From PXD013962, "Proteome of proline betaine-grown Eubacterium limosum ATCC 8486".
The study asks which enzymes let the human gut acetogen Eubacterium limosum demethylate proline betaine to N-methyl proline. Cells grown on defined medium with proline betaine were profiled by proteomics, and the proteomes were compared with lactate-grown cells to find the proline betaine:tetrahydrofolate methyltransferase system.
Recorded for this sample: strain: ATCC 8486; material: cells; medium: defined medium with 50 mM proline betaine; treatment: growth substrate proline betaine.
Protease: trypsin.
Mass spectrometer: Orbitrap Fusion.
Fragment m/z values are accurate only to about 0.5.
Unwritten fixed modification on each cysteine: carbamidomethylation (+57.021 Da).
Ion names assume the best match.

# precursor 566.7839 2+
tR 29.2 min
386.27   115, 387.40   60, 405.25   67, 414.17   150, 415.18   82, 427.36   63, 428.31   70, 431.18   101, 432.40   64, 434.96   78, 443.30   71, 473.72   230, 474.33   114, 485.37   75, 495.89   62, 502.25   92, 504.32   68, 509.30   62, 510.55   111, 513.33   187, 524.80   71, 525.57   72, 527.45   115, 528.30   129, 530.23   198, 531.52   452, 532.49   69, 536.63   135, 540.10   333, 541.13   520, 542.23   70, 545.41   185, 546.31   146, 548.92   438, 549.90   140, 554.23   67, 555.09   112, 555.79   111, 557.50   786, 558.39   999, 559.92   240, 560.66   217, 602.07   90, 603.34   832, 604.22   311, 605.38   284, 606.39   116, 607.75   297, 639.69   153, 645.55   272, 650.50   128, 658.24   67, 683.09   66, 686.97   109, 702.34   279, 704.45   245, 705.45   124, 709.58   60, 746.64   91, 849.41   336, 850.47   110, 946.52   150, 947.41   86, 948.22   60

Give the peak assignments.
b3 = 431.18 | y8 2+ = 473.72 | b4 = 530.23 | precursor-H2O 2+ = 557.50 | y5 = 603.34 | y5 13C = 604.22 | y6 = 702.34 | y7 = 849.41 | y7 13C = 850.47 | y8 = 946.52 | y8 13C = 947.41

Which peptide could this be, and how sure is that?
WPFVPACQK, confident, 99%

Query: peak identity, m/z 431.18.
m/z 431.18 is b3: the first 3 residues (WPF), charge 1+.